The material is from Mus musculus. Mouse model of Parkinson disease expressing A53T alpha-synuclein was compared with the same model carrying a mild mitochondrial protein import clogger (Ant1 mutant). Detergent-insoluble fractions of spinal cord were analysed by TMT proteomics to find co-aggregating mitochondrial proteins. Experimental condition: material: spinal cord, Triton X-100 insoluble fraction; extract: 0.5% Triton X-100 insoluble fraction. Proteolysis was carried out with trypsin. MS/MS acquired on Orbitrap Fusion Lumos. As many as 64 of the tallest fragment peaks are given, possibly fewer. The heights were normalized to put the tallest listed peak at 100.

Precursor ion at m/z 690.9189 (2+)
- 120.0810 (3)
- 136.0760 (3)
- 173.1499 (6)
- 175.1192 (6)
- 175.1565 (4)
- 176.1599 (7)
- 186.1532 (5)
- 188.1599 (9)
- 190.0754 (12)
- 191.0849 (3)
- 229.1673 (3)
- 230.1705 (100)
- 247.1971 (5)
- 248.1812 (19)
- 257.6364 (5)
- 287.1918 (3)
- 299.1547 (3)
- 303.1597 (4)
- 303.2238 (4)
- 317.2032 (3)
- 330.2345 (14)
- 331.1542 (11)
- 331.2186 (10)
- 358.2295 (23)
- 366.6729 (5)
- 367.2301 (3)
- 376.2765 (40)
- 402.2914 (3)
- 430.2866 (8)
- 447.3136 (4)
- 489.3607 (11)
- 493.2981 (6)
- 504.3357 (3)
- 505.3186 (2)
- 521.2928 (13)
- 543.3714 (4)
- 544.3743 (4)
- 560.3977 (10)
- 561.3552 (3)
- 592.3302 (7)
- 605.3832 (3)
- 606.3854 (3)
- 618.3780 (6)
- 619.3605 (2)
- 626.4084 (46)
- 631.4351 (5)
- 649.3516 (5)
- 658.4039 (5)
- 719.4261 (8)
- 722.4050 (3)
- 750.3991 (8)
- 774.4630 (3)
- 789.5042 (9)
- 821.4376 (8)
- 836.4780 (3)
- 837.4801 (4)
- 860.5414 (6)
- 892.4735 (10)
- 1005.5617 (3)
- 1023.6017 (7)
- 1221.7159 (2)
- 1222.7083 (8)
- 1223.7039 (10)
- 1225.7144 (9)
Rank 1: (+229.16)-QYAGTAALK(+229.16), probability 99%
PTMs: a TMT 6/10/11-plex tag on the N-terminus and a TMT 6/10/11-plex tag on K9
Molecular formula: C57[13C]8H107N13[15N]2O17
Monoisotopic mass: 1379.8178 Da
Precursor mass error: +3.9 ppm
Backbone bonds with an ion: 8 of 8
Protein match: Phosphatidylinositide phosphatase SAC2 (Inpp5f, Q8CDA1)
Protein positions: 515-523
Protein's organism: Mus musculus
Neutral mass: 1379.823 Da
Fragment assignments: Imm-Y 136.0760 | cleaved tag 230.1705 | a1 330.2345 | b1 358.2295 | y1 376.2765 | y2 489.3607 | a2 493.2981 | b2 521.2928 | y3-NH3 543.3714 | y3 560.3977 | b3 592.3302 | y4 631.4351 | b4 649.3516 | a5 722.4050 | b5 750.3991 | y6 789.5042 | b6 821.4376 | y7 860.5414 | b7 892.4735 | b8 1005.5617 | y8 1023.6017